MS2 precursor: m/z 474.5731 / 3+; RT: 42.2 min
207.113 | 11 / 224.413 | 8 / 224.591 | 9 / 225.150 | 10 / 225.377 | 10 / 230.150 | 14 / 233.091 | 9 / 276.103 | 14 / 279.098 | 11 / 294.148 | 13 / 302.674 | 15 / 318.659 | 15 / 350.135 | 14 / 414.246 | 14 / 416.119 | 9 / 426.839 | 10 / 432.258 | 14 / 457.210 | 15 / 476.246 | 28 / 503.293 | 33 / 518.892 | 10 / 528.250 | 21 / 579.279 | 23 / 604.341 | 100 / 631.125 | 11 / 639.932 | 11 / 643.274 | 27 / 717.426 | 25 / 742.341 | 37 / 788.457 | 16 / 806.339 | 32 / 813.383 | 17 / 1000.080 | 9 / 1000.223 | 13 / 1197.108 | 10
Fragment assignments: 432.258 = y3 +ERK, 503.293 = y4 +A, 604.341 = y5 +T, 302.674 = y5(2+), 717.426 = y6 +I, 788.457 = y7 +A, 276.103 = b2 +M(ox)Q, 414.246 = y3-H2O
Sequence: M(ox)QEASAAITAERK (0.99)
Molecular formula: C57H100N18O22S
Theoretical neutral mass: 1420.6980 Da
Mass error: -0.4 ppm
Bonds covered: 6 of 12
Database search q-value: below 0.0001
Protein match: Isopentenyl-diphosphate delta-isomerase (fni, Q8KFR5)
Position in protein: 1-13
Organism: Chlorobaculum tepidum
Neutral mass: 1420.697 Da
Apparently also in the isolation window: AAYDAYM(ox)K (2+), giving 294.148 = y2, 457.210 = y3, 528.250 = y4, 643.274 = y5, 806.339 = y6

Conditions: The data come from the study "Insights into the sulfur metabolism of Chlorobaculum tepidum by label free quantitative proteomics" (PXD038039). The sample analysed here came from Chlorobaculum tepidum TLS. Conditions of this sample: material: whole cell lysate; time: 20 hours post incubation. The protease used was trypsin. The technique used to fragment the peptides was HCD.